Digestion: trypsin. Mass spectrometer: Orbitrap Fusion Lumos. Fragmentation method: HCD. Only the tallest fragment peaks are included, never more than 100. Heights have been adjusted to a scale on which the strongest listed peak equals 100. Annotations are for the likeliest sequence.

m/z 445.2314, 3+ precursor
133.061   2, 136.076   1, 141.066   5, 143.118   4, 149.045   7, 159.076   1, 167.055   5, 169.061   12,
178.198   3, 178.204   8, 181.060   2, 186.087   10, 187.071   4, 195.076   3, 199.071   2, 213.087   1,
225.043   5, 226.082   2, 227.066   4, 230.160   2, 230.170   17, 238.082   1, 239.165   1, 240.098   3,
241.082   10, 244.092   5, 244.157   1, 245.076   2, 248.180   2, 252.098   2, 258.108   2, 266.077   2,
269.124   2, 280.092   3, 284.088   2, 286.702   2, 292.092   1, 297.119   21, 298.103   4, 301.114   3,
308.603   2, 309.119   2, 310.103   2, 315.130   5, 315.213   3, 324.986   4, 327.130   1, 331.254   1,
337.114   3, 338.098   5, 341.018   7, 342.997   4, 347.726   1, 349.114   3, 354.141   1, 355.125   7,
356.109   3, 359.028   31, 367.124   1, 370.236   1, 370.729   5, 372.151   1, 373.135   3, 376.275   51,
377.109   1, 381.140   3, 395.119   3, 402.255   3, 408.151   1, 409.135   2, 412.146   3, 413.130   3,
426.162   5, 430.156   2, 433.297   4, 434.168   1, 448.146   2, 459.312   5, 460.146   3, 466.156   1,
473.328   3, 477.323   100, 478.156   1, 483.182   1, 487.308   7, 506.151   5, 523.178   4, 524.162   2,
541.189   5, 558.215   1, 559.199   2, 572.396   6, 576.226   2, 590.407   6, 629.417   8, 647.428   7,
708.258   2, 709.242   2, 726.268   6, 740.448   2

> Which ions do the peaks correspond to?
y1 +K[+229.1629] = 376.275; y2 +T = 477.323; y2^2 = 239.165; y3 +L = 590.407; y4 +G = 647.428; b2 +EG = 187.071; b3 +Q = 315.130; b5 +ED = 559.199; y2-H2O = 459.312; y2-H2O^2 = 230.160; y3-H2O = 572.396; y3-H2O^2 = 286.702; y4-H2O = 629.417; y4-H2O^2 = 315.213; b2-H2O = 169.061; b3-H2O = 297.119; b3-NH3 = 298.103; b4-H2O = 426.162; b5-H2O = 541.189; b7-H2O = 726.268; a2 = 159.076; internal GQ = 186.087; internal ED-H2O = 227.066; internal QE-H2O = 240.098; internal DQ = 244.092; internal ED = 245.076; internal QE = 258.108; internal DQG = 301.114; internal QED-H2O = 355.125; internal QED = 373.135; internal GQED = 430.156; tag ion = 230.170

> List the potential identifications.
EGQEDQGLTK[+229.1629]
Estimated confidence: confident, 99%
Next best: -

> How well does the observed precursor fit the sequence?
We calculate m/z 445.2314, so the error is 0.0 ppm.

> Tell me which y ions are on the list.
y1, y2, y3 and y4.